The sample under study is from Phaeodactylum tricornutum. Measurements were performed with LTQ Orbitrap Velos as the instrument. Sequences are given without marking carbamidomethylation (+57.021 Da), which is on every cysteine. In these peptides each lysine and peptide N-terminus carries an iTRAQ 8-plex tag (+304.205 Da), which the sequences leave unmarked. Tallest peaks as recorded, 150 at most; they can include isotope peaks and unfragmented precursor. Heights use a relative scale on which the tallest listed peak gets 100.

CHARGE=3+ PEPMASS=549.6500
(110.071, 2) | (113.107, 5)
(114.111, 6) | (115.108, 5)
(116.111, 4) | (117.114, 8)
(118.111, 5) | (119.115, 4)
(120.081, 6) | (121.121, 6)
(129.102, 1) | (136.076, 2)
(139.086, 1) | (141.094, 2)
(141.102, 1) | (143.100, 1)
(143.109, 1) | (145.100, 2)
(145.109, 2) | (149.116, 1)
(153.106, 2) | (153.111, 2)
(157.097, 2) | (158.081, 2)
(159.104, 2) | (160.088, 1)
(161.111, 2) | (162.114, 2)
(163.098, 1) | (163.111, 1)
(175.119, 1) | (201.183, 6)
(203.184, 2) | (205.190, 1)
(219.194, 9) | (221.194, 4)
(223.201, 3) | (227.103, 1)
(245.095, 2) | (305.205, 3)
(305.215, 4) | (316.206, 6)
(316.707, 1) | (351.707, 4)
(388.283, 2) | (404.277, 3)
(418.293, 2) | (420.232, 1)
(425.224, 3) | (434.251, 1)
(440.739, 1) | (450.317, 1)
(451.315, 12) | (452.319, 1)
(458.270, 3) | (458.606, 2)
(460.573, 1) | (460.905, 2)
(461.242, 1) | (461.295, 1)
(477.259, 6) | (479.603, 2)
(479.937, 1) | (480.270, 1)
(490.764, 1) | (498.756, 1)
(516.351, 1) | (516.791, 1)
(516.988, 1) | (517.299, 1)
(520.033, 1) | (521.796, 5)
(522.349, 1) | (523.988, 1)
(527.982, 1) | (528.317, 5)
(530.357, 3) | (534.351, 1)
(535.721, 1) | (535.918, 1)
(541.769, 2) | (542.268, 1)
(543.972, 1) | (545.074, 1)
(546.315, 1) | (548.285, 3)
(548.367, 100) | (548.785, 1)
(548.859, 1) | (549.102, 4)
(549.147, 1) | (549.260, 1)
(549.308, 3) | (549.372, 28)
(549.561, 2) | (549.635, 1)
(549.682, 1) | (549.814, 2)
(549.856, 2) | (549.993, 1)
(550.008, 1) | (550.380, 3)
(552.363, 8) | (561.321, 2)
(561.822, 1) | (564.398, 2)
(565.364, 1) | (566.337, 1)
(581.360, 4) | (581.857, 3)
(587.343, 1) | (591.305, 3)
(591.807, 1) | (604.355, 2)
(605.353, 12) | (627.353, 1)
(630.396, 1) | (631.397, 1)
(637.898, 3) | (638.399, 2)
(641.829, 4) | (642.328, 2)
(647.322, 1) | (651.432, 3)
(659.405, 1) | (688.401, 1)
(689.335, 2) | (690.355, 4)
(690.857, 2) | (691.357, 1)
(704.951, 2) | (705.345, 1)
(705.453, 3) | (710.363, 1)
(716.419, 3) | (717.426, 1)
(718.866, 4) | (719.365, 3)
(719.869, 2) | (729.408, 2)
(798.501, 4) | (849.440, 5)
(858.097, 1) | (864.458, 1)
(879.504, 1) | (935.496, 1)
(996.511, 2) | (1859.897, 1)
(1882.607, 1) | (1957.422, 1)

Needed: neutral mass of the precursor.
A neutral mass of 1645.928 Da follows from (m/z − 1.00728) × 3.

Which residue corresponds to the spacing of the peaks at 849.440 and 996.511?
With a residue mass of 147.068, phenylalanine (F) matches the gap of 147.071.

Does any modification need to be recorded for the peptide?
Yes; oxidation on M5.

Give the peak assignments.
y1	451.315
y2	552.363
y3	651.432
y4	798.501
y6++	521.796
b1	404.277
b3	605.353
b5	849.440
b6	996.511
y2-H2O	534.351
b3-H2O	587.343
precursor-CH4SO+++	528.317
precursor-NH3+++	543.972
whole tag	305.215
tag reporter	113.107
tag reporter	114.111
tag reporter	115.108
tag reporter	116.111
tag reporter	117.114
tag reporter	118.111
tag reporter	119.115
tag reporter	121.121
y1 13C	452.319

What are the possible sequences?
  VSNPM[Oxidation]FVTK, probability 0.95

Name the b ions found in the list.
b1, b3, b5 and b6.

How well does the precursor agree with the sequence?
Computed m/z 549.6514, giving -2.5 ppm error.